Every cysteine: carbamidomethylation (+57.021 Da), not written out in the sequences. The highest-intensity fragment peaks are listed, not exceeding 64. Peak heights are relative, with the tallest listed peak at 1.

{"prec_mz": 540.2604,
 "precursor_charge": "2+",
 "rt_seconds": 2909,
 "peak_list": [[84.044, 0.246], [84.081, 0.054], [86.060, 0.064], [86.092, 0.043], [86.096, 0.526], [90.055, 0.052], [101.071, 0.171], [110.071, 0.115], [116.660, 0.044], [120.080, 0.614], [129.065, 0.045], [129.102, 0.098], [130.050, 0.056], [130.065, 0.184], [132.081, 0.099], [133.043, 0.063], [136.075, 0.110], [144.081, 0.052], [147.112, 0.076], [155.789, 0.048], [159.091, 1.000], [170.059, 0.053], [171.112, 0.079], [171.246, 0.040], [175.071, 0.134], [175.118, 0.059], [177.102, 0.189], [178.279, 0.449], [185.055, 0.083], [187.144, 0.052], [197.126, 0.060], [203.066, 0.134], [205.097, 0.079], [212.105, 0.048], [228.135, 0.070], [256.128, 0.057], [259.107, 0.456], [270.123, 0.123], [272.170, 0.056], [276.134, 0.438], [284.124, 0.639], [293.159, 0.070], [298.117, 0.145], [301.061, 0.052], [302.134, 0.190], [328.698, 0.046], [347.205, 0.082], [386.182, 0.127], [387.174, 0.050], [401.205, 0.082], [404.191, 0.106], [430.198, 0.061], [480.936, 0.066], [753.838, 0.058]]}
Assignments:
ion	m/z
y1+ +A	90.06
y2+ +W	276.13
y3+ +Q	404.19
b2+ +DS	203.07
b3+ +V	302.13
b4+ +V	401.21
y3-H2O+	386.18
b2-H2O+	185.06
b3-H2O+	284.12
a2+	175.07
AG internal	129.07
VA internal	171.11
GF-CO internal	177.10
GF internal	205.10
VAG internal	228.14
imm Q-NH3	84.04
imm Q	101.07
imm F	120.08
imm W	159.09
Top candidate: DSVVAGFQWA
Confidence: 0.99
Other candidates: -
Elemental formula: C50H70N12O15
Calculated mass: 1078.5084 Da
Mass error: -2.0 ppm
Bond coverage: 6 of 9
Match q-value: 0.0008
Measured neutral mass: 1078.506 Da
Stretches of unproven order: D1-S2, A5-F7

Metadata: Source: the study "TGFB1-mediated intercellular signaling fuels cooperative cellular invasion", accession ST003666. In terms of species, the sample is from Homo sapiens. Sample details: material: conditioned medium; strain: leader subpopulation. Digestion of the proteins employed trypsin. Spectra were recorded on Thermo Orbitrap Fusion Lumos Tribrid using HCD fragmentation.